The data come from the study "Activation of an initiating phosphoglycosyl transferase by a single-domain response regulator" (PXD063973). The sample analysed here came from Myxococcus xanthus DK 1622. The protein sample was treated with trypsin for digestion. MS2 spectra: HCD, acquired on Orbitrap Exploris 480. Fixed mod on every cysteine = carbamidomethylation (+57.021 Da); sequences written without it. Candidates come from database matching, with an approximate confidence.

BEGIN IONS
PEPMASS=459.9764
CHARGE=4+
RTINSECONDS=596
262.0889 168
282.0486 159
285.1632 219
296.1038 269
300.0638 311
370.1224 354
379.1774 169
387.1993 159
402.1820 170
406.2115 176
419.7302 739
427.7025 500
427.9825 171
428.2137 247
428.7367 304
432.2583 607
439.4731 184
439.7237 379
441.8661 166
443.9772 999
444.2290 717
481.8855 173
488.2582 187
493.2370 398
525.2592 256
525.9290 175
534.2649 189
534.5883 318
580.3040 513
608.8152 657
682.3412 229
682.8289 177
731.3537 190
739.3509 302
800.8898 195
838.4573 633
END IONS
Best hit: M(+15.99)VINM(+15.99)GPSHPATHGTVR
Certainty: 99%
Calculated monoisotopic mass: 1835.8771 Da | Error: -0.3 ppm | Matched intensity: 56% | Backbone bonds with an ion: 8 of 16 | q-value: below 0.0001 | Protein match: NADH-quinone oxidoreductase subunit D (nuoD, Q1D8S7) | Protein positions: 32-48 | Taxon: Myxococcus xanthus | Measured neutral mass: 1835.876 Da | Order not shown by the fragments: M1-I3, P7-S8, P10-T12, G14-R17
Assignments:
| m/z | ion |
|---|---|
| 432.2583 | y4 |
| 285.1632 | y5^2 |
| 838.4573 | y8 |
| 419.7302 | y8^2 |
| 488.2582 | y9^2 |
| 580.3040 | y11^2 |
| 387.1993 | y11^3 |
| 608.8152 | y12^2 |
| 406.2115 | y12^3 |
| 682.3412 | y13^2 |
| 739.3509 | y14^2 |
| 493.2370 | y14^3 |
| 443.9772 | precursor-CH4SO^4 |
| 444.2290 | precursor-CH4SO^4 iso1 |